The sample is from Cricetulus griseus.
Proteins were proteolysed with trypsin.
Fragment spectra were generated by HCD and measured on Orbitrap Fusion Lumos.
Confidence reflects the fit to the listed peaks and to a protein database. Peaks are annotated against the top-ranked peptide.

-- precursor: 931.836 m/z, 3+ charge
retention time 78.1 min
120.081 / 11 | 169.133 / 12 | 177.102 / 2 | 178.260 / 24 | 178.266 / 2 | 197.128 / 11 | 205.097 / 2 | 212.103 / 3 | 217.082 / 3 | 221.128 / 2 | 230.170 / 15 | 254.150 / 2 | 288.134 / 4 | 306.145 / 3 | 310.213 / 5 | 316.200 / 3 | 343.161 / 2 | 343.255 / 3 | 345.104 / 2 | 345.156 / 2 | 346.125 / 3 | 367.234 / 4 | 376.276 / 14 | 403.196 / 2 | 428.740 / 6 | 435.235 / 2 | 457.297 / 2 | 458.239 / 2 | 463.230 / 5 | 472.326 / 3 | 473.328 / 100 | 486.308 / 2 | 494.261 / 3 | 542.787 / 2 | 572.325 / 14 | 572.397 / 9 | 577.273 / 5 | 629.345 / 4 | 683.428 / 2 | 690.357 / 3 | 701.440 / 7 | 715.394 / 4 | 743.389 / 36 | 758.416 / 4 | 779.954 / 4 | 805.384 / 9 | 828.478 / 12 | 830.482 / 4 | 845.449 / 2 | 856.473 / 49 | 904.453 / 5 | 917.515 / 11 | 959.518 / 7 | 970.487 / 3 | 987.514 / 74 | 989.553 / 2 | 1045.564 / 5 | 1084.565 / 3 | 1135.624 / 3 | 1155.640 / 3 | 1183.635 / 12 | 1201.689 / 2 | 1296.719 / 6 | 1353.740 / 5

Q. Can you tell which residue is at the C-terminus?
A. Lysine, K.

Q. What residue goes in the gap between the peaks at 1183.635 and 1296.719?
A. Taking the difference yields 113.084, in agreement with leucine or isoleucine (L/I), residue mass 113.084.

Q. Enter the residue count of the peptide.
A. The peptide has 22 residues.

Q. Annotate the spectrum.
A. y1 +K[+229.1629] at 376.276; y2 +P at 473.328; y3 +V at 572.397; y4 +E at 701.440; y5 +E at 830.482; y6 +S at 917.515; y8 +FA at 1135.624; b1 +[+229.1629]-L at 343.255; b2 +N at 457.297; b3 +D at 572.325; b4 +G at 629.345; b5 +N at 743.389; b6 +L at 856.473; b7 +M at 987.514; b8 +P at 1084.565; b9 +V at 1183.635; b10 +L at 1296.719; b11 +G at 1353.740; y4-H2O at 683.428; b7-NH3 at 970.487; a5 at 715.394; a6 at 828.478; a7 at 959.518; a9 at 1155.640; PV-CO internal at 169.133; GF-CO internal at 177.102; PV internal at 197.128; GF internal at 205.097; SE internal at 217.082; FGT-H2O internal at 288.134; FGT internal at 306.145; PVL internal at 310.213; SEE internal at 346.125; PVLG internal at 367.234; imm(F) at 120.081; whole tag at 230.170

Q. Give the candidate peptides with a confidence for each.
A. [+229.1629]-LNDGNLMPVLGFGTFASEEVPK[+229.1629], 99%